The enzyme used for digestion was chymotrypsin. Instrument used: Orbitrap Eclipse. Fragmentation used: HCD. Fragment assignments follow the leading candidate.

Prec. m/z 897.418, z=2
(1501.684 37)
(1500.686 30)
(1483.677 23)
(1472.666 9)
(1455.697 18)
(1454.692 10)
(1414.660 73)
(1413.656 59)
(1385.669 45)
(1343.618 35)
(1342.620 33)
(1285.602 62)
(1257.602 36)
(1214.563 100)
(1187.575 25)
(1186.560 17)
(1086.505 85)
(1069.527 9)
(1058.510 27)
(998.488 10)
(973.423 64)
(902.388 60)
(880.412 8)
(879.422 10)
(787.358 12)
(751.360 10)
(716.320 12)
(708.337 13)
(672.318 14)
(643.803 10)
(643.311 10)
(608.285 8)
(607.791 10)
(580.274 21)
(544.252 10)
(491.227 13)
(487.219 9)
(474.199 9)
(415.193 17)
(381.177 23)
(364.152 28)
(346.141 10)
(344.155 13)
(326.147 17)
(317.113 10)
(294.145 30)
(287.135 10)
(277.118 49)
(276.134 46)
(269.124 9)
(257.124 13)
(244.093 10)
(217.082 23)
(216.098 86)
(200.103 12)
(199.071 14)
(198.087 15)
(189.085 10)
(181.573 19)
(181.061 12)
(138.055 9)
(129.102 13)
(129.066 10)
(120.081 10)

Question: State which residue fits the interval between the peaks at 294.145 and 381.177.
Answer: For a gap of 87.032, the match is serine (S), with residue mass 87.032.

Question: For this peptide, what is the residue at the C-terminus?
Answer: Phenylalanine (F)

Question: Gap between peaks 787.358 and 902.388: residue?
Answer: A difference of 115.030 is observed; it matches aspartate (D), residue mass 115.027.

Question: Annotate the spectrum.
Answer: {"294.145": "y2+", "381.177": "y3+", "580.274": "y6+", "708.337": "y7+", "217.082": "b2+", "716.320": "b6+", "787.358": "b7+", "902.388": "b8+", "973.423": "b9+", "487.219": "b9++", "1086.505": "b10+", "1214.563": "b11+", "607.791": "b11++", "1285.602": "b12+", "643.311": "b12++", "1342.620": "b13+", "1413.656": "b14+", "1500.686": "b15+", "276.134": "y2-H2O+", "277.118": "y2-NH3+", "364.152": "y3-NH3+", "491.227": "y5-H2O+", "199.071": "b2-H2O+", "1483.677": "b15-NH3+", "189.085": "a2+", "1058.510": "a10+", "1257.602": "a12+", "1385.669": "a14+", "129.066": "int. AG", "198.087": "int. SQ-H2O", "200.103": "int. QA", "216.098": "int. SQ", "257.124": "int. QAG", "269.124": "int. ASQ-H2O", "287.135": "int. ASQ", "344.155": "int. GASQ", "120.081": "Imm-F", "1343.618": "b13+ isotope", "1414.660": "b14+ isotope", "1501.684": "b15+ isotope"}

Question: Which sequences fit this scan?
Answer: {"SELDDRADALQAGASQF": "99%"}